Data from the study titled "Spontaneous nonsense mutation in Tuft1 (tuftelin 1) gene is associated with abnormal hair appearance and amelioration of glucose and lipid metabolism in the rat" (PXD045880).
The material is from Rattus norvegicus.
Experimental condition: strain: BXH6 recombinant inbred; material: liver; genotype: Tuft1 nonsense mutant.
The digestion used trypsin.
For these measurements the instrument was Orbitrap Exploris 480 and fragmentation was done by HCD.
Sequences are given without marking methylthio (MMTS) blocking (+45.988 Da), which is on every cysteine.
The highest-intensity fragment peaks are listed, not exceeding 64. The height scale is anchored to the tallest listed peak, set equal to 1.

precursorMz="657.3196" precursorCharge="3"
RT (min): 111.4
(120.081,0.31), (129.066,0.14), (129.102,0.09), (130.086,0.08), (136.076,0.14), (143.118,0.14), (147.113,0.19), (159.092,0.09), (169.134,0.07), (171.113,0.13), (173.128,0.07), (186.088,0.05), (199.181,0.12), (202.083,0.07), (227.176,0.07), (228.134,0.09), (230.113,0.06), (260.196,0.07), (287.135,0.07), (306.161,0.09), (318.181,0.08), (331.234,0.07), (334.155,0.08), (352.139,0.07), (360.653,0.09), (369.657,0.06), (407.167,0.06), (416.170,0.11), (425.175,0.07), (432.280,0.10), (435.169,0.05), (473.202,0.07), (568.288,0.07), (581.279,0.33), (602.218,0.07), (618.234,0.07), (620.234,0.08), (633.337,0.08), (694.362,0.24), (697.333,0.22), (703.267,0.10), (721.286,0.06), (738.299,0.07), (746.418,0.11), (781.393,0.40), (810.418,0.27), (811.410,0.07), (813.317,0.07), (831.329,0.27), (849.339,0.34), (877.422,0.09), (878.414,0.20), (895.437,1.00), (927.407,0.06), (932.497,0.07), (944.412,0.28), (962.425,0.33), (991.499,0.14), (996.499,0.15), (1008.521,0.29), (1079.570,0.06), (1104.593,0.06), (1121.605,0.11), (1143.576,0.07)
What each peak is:
| m/z | ion |
|---|---|
| 129.066 | b2 |
| 129.102 | y1-H2O |
| 130.086 | y1-NH3 |
| 147.113 | y1 |
| 186.088 | b3 |
| 199.181 | internal LL-CO |
| 202.083 | internal NS |
| 227.176 | internal LL |
| 228.134 | internal LN |
| 230.113 | internal TQ |
| 260.196 | y2 |
| 287.135 | b4 |
| 331.234 | y3 |
| 432.280 | y4 |
| 473.202 | b6 |
| 581.279 | y5 |
| 602.218 | b7-H2O |
| 620.234 | b7 |
| 694.362 | y6 |
| 703.267 | b8-H2O |
| 721.286 | b8 |
| 781.393 | y7 |
| 831.329 | b9-H2O |
| 849.339 | b9 |
| 877.422 | y8-H2O |
| 878.414 | y8-NH3 |
| 895.437 | y8 |
| 944.412 | b10-H2O |
| 962.425 | b10 |
| 991.499 | y9-NH3 |
| 1008.521 | y9 |
| 1121.605 | y10 |
Proposed peptide: AGGTGEM[+15.9949]TQLLNSLCTAIK
ID confidence: confident
Modified residues: oxidation on M7
Calculated mass: 1968.9319 Da
Intensity explained: 64%
Bonds covered: 16 of 18
Protein match: Fructose-1,6-bisphosphatase 1 (Fbp1, P19112)
Residues: 25-43
Organism: Rattus norvegicus
Precursor neutral mass: 1968.937 Da